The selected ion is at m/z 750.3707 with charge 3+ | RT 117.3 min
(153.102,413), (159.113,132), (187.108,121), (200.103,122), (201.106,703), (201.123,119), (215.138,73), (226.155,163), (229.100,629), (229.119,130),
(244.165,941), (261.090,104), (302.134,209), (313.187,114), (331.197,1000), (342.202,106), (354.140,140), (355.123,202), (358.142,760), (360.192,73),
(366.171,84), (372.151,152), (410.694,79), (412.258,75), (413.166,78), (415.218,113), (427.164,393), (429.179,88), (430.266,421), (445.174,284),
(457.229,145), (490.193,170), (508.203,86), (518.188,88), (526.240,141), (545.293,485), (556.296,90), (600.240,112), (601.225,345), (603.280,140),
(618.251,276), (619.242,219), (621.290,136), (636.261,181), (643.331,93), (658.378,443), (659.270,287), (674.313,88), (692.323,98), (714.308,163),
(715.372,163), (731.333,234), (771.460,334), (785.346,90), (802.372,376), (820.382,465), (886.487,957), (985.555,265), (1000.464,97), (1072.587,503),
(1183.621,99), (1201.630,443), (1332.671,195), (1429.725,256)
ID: QAGDYTLAPMESVDLIDVSPK [99%]
Modifications: none; Chemical formula: C98H157N23O35S; Monoisotopic mass: 2248.0933 Da; Error: -1.4 ppm; Explained intensity: 80%; Bond coverage: 15 of 20; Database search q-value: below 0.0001; Protein: DNA-directed RNA polymerase subunit beta (rpoB, Q5LMQ5); Position in protein: 658-678; Stretches of unproven order: Q1-A2, G3-D4, Y5-T6, L7-A8, P20-K21
Peak identities: 331.197 -> y3 | 886.487 -> y8 | 244.165 -> y2 | 358.142 -> int PME | 201.106 -> int PM-CO | 229.100 -> int PM | 1072.587 -> y10 | 545.293 -> y5 | 820.382 -> b8 | 658.378 -> y6 | 1201.630 -> y11 | 430.266 -> y4 | 802.372 -> b8-H2O | 771.460 -> y7 | 659.270 -> int PMESVD | 445.174 -> int PMES | 618.251 -> b6-H2O | 985.555 -> y9 | 1429.725 -> y13 | 731.333 -> b7-H2O | 302.134 -> int SVD | 355.123 -> b4-NH3 | 1332.671 -> y12 | 636.261 -> b6 | 715.372 -> y13++ | 226.155 -> y2-H2O | 372.151 -> b4 | 457.229 -> int DLID | 354.140 -> b4-H2O | 159.113 -> int SV-CO | 229.119 -> int DL | 200.103 -> b2 | 187.108 -> int SV | 201.123 -> int DL-CO | 313.187 -> y3-H2O | 415.218 -> int SVDL | 342.202 -> int DLI | 261.090 -> int ME | 1183.621 -> y11-H2O | 518.188 -> b5-NH3 | 429.179 -> int APME | 412.258 -> y4-H2O | 215.138 -> int TL

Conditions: The study's record names Alteromonas macleodii and Ruegeria pomeroyi DSS-3. Conditions of this sample: strain: DSS-3; material: cells; medium: acetate. Digestion was done with trypsin. Instrument | Orbitrap Fusion.